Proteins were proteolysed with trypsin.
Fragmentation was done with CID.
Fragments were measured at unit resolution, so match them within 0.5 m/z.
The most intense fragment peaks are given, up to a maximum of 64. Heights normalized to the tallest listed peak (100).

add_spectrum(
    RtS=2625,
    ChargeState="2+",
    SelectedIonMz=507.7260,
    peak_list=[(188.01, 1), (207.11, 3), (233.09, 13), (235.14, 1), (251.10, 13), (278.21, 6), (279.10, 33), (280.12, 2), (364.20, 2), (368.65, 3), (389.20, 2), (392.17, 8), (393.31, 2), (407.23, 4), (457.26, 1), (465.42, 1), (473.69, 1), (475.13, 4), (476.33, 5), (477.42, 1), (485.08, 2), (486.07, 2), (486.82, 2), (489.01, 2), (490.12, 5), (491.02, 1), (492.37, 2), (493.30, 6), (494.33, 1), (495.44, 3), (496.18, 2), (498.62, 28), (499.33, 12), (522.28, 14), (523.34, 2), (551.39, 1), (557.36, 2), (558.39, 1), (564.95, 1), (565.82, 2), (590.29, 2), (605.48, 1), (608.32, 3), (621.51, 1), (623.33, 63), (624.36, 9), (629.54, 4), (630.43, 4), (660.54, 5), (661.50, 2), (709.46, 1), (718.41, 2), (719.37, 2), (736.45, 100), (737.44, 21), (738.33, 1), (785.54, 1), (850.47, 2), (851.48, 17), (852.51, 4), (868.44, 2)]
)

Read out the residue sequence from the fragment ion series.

Neutral mass 1013.437 Da (precursor m/z 507.7260, 2+).

y ladder, read from the C-terminal end, beginning with water plus a proton (19.018):
y2 278.21: +259.19 = a gap that fits C + R, or K/Q + M (order open)
y3 407.23: +129.02 = E
y4 522.28: +115.05 = D
y5 623.33: +101.05 = T
y6 736.45: +113.12 = L/I
y7 851.48: +115.03 = D
Delta mass, final y ion to intact peptide (MH+): 162.96 = Y

b ladder from the N-terminus, baseline proton = 1.007:
b2 279.10: +278.09 = a gap that fits D + Y, or F + M, or M + M(+15.99) (order open)
b3 392.17: +113.07 = L/I
b4 493.30: +101.13 = T
b5 608.32: +115.02 = D
b7 868.44: +260.12 = a gap that fits E + M, or F + L/I, or L/I + M(+15.99), or P + Y (order open)
How far from the last b ion to MH+ minus water? 127.99 = K/Q

b 868.44 plus y 278.21 differs from the neutral mass plus two protons by 131.20 = M

The sequence assigned to this spectrum is YDITDEMK, and its computed mass is 1013.438 Da. Caveat: nothing in these steps tells L from I or K from Q.

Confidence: 99%
Peak labels:
- y6, 736.45
- y5, 623.33
- b2, 279.10
- precursor-H2O^2, 498.62
- y7, 851.48
- y4, 522.28
- a2, 251.10
- y5 iso1, 624.36
- b3, 392.17
- b4, 493.30
- y2, 278.21
- y3, 407.23
- b4-H2O, 475.13
- y7 iso1, 852.51
- y6^2, 368.65
- b5, 608.32
- b7, 868.44
- y4 iso1, 523.34
- b3 iso1, 393.31
- b4 iso1, 494.33